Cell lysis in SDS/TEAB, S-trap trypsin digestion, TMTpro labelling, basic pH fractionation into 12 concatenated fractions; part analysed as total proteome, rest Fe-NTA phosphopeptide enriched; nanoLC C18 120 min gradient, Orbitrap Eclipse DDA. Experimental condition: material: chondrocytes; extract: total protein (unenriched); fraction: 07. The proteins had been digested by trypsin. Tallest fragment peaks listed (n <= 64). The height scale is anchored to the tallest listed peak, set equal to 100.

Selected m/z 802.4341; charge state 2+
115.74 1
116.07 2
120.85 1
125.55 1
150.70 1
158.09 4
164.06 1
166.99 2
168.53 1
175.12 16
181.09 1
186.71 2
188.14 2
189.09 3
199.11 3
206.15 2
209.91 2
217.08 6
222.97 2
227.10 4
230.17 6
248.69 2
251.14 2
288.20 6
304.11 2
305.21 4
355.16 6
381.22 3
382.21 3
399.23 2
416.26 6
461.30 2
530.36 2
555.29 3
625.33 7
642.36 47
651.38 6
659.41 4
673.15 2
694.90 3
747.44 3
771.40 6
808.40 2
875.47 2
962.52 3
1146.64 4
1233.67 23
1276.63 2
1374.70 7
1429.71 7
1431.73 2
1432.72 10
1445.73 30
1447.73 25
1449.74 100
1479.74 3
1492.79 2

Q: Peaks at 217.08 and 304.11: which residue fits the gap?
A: Between the peaks lies a gap of 87.03, matching serine (S), for which the residue mass is 87.03.

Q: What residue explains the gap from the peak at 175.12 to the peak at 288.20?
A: They sit 113.08 apart, and that matches leucine or isoleucine (L/I) (residue mass 113.08).

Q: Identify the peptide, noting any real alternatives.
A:
  SESPK(tmtpro)EPEQLR	99%

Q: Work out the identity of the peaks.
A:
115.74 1 unassigned
116.07 2 unassigned
120.85 1 unassigned
125.55 1 unassigned
150.70 1 unassigned
158.09 4 y1-NH3
164.06 1 unassigned
166.99 2 unassigned
168.53 1 unassigned
175.12 16 y1
181.09 1 unassigned
186.71 2 unassigned
188.14 2 unassigned
189.09 3 a2
199.11 3 unassigned
206.15 2 unassigned
209.91 2 unassigned
217.08 6 b2
222.97 2 unassigned
227.10 4 unassigned
230.17 6 unassigned
248.69 2 unassigned
251.14 2 unassigned
288.20 6 y2
304.11 2 b3
305.21 4 tag ion
355.16 6 internal PEQ
381.22 3 unassigned
382.21 3 unassigned
399.23 2 y3-NH3
416.26 6 y3
461.30 2 unassigned
530.36 2 unassigned
555.29 3 unassigned
625.33 7 y5-NH3
642.36 47 y5
651.38 6 unassigned
659.41 4 internal PK(tmtpro)E
673.15 2 unassigned
694.90 3 unassigned
747.44 3 unassigned
771.40 6 y6
808.40 2 unassigned
875.47 2 unassigned
962.52 3 b6
1146.64 4 unassigned
1233.67 23 unassigned
1276.63 2 unassigned
1374.70 7 unassigned
1429.71 7 unassigned
1431.73 2 unassigned
1432.72 10 unassigned
1445.73 30 unassigned
1447.73 25 unassigned
1449.74 100 unassigned
1479.74 3 unassigned
1492.79 2 unassigned